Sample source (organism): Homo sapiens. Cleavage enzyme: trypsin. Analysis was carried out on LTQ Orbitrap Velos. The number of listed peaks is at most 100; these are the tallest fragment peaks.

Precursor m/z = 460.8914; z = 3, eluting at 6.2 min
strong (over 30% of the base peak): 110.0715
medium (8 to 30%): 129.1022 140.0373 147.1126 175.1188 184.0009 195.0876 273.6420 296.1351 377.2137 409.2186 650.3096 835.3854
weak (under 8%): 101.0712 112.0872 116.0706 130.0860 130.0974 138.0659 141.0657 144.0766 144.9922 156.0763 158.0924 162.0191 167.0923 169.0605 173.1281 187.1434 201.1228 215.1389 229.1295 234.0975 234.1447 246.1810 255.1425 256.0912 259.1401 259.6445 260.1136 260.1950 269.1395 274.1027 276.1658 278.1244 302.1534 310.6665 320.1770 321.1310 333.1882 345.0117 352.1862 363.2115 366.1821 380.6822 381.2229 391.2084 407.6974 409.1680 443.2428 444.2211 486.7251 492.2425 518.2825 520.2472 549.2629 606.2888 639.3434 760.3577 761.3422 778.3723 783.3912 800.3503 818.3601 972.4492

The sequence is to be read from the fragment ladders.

The precursor ion at m/z 460.8914 carries charge 3+, so its neutral mass is 1379.652 Da.

Here is the y series, read from the C-terminus and starting from water plus a proton (19.018):
y1 175.1188: +156.1010 = R
y2 276.1658: +101.0470 = T
y3 377.2137: +101.0479 = T
y4 492.2425: +115.0288 = D
y5 549.2629: +57.0204 = G
y6 650.3096: +101.0467 = T
y7 778.3723: +128.0627 = Q
y8 835.3854: +57.0131 = G
y9 972.4492: +137.0638 = H
The gap from the last y ion to the whole peptide (MH+) is 408.21, which corresponds to an unassigned stretch

The b ions, taken from the N-terminus, build up from a proton (1.007):
b2 195.0876: +194.0803 = possibly G + H
b3 296.1351: +101.0475 = T
b4 409.2186: +113.0835 = L/I

Sequence with mass gaps: {194.0803}TLHGQTGDTTR. L = Leu or Ile.

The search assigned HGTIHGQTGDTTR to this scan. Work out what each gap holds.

HG accounts for the 194.0803 gap (calc. 194.080).
The peptide's calculated mass is 1379.654 Da.

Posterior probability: 99%
Fragment ions:
* 175.1188 = y1
* 276.1658 = y2
* 377.2137 = y3
* 492.2425 = y4
* 549.2629 = y5
* 650.3096 = y6
* 778.3723 = y7
* 835.3854 = y8
* 972.4492 = y9
* 486.7251 = y9^2
* 195.0876 = b2
* 296.1351 = b3
* 409.2186 = b4
* 273.6420 = b5^2
* 302.1534 = b6^2
* 366.1821 = b7^2
* 158.0924 = y1-NH3
* 259.1401 = y2-NH3
* 760.3577 = y7-H2O
* 761.3422 = y7-NH3
* 380.6822 = y7-H2O^2
* 818.3601 = y8-NH3
* 278.1244 = b3-H2O
* 391.2084 = b4-H2O
* 407.6974 = b8-H2O^2
* 167.0923 = a2
* 381.2229 = a4
* 187.1434 = internal TI-CO
* 215.1389 = internal TI
* 256.0912 = internal TGD-H2O
* 274.1027 = internal TGD
* 101.0712 = immonium Q
* 110.0715 = immonium H
* 112.0872 = immonium R-NH3